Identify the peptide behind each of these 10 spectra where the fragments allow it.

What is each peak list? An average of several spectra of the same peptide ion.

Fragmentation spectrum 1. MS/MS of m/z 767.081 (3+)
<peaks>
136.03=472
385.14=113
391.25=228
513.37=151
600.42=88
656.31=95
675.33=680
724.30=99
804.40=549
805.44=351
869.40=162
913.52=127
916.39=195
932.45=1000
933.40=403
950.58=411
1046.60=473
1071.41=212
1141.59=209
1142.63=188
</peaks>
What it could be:
* AAYLLLGNDPLLLQESQDAVR | 60%
* none of these | 40%
Peak labels: 675.33 [y6], 804.40 [y7], 932.45 [y8], 1141.59 [b11], 913.52 [b9-H2O], 391.25 [a4], 136.03 [immonium Y], 805.44 [y7 13C], 933.40 [y8 13C], 1142.63 [b11 13C]

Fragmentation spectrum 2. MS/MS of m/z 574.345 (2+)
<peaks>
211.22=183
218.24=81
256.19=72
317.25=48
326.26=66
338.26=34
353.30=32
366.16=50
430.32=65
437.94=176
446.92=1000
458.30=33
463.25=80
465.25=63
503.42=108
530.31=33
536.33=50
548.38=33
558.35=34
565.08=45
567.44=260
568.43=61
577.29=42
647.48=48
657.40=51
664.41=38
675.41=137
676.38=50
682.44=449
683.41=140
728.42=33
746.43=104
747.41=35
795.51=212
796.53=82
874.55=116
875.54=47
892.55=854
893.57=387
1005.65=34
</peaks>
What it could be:
* AALPLN(+0.98)HLVAK | 99%
Calculated monoisotopic mass: 1146.6761 Da | Explained intensity: 74%
Peak labels: 218.24 [y2], 317.25 [y3], 430.32 [y4], 567.44 [y5], 682.44 [y6], 795.51 [y7], 892.55 [y8], 446.92 [y8²⁺], 1005.65 [y9], 503.42 [y9²⁺], 256.19 [b3], 353.30 [b4], 664.41 [y6-H2O], 874.55 [y8-H2O], 568.43 [y5 13C], 683.41 [y6 13C], 796.53 [y7 13C], 893.57 [y8 13C]

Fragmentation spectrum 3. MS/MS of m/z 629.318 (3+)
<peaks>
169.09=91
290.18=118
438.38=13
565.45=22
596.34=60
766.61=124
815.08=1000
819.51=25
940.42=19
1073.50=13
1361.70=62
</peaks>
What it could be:
* EKPAVLGHDEAAYSKN(+0.98)R | 90%
Calculated monoisotopic mass: 1884.9330 Da | Explained intensity: 94%
Peak labels: 290.18 [y2], 596.34 [y10²⁺], 1361.70 [y12], 766.61 [y14²⁺], 815.08 [y15²⁺], 169.09 [b3-H2O²⁺]

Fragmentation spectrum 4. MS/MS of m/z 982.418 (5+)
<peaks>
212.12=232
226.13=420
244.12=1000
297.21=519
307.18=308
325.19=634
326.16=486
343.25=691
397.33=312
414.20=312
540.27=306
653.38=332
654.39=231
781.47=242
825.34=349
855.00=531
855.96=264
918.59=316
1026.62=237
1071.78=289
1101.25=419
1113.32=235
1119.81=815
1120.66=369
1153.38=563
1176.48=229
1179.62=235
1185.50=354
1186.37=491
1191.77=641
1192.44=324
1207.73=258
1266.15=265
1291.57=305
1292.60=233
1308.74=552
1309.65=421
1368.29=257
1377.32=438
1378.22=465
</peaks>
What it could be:
* ENVAPNNVDNNGVNTGSGGTMLHSDGSSMNNDGMTKDEEHKNTMC(+57.02)K | 90%
Calculated monoisotopic mass: 4907.0546 Da | Explained intensity: 56%
Peak labels: 307.18 [y2], 653.38 [y5], 781.47 [y6], 1176.48 [y9], 1291.57 [y10], 855.00 [y14²⁺], 1026.62 [y17²⁺], 1207.73 [y21²⁺], 1308.74 [y23²⁺], 1377.32 [y24²⁺], 1071.78 [y29³⁺], 1119.81 [y31³⁺], 1153.38 [y32³⁺], 244.12 [b2], 343.25 [b3], 414.20 [b4], 1368.29 [y24-H2O²⁺], 226.13 [b2-H2O], 325.19 [b3-H2O], 918.59 [y7 or y24³⁺], 1292.60 [y10 13C]

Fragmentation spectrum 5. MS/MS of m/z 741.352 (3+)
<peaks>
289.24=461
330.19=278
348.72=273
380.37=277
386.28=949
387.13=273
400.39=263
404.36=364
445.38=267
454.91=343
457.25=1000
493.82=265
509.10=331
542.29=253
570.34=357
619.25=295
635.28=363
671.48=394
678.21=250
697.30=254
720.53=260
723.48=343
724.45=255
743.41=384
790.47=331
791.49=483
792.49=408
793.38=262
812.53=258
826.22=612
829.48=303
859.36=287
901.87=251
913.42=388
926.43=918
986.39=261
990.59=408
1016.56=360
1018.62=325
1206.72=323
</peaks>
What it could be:
* MDTSLAEEVQQTM(+15.99)ATLAPNR | 90%
Calculated monoisotopic mass: 2221.0355 Da | Explained intensity: 33%
Peak labels: 289.24 [y2], 386.28 [y3], 457.25 [y4], 570.34 [y5], 671.48 [y6], 445.38 [y8²⁺], 990.59 [y9], 619.25 [b6], 330.19 [b3-H2O], 859.36 [b8-H2O], 387.13 [y3 13C]

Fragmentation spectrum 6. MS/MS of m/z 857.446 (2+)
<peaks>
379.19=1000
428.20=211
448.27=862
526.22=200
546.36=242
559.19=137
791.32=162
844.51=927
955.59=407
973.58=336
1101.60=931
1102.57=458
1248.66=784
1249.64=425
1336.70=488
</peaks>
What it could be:
* Q(-17.03)PVASFEQALDWLVK | 90%
Calculated monoisotopic mass: 1712.8774 Da | Explained intensity: 71%
Peak labels: 844.51 [y7], 1101.60 [y9], 1248.66 [y10], 379.19 [b4], 448.27 [b5-H2O], 1102.57 [y9 13C], 1249.64 [y10 13C]

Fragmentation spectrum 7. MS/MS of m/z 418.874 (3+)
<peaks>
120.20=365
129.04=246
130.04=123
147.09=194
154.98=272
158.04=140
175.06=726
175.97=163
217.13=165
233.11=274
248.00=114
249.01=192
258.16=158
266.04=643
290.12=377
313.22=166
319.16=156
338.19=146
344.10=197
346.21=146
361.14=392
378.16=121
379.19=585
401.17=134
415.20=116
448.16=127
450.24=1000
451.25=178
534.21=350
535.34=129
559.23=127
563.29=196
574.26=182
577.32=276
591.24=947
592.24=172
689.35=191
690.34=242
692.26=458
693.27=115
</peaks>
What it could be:
* HQLALTGDEDR | 99%
Calculated monoisotopic mass: 1253.6000 Da | Explained intensity: 61%
Peak labels: 175.06 [y1], 290.12 [y2], 534.21 [y4], 591.24 [y5], 692.26 [y6], 559.23 [y10²⁺], 266.04 [b2], 379.19 [b3], 450.24 [b4], 563.29 [b5], 158.04 [y1-NH3], 401.17 [y3-H2O], 361.14 [b7²⁺ or b3-H2O], 451.25 [b4 13C], 535.34 [y4 13C], 592.24 [y5 13C], 693.27 [y6 13C]

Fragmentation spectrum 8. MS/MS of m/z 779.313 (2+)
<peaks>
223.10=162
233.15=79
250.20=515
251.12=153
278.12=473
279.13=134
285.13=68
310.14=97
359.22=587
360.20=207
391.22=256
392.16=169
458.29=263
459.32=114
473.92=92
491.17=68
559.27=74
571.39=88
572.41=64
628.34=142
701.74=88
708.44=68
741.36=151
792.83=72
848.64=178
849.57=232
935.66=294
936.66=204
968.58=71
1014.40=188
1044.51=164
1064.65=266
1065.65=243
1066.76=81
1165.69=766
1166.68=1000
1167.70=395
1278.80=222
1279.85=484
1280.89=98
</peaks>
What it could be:
* HM(+15.99)DDIISGEFSSGM(+15.99) | 90%
Calculated monoisotopic mass: 1556.6123 Da | Explained intensity: 9%
Peak labels: 223.10 [y2], 310.14 [y3], 285.13 [b2], 628.34 [b5], 741.36 [b6], 1014.40 [b9]

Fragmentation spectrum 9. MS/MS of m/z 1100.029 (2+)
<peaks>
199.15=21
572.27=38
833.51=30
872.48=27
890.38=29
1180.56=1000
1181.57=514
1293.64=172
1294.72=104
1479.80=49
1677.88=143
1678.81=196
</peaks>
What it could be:
* FSWTPTWLPQGFSEVSSSR | 90%
Calculated monoisotopic mass: 2198.0433 Da | Explained intensity: 87%
Peak labels: 1180.56 [y11], 1293.64 [y12], 1479.80 [y13], 1677.88 [y15], 890.38 [y16²⁺], 1181.57 [y11 13C], 1294.72 [y12 13C]

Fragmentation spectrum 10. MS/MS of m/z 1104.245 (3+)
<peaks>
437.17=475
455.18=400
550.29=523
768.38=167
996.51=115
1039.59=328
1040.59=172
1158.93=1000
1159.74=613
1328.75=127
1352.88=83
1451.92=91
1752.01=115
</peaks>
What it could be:
* Q(-17.03)LETLAEQVGVDFFPSDVGQKPVDIVNAALK | 60%
* none of these | 40%
Peak labels: 1039.59 [y10], 1352.88 [y13], 1451.92 [y14], 1158.93 [y22²⁺], 455.18 [b4], 768.38 [b7], 437.17 [b4-H2O], 550.29 [b5-H2O], 1040.59 [y10 13C]

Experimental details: The sample originates from Escherichia coli. Spectra were acquired by HCD fragmentation. Fragments were measured at unit resolution, so match them within 0.5 m/z.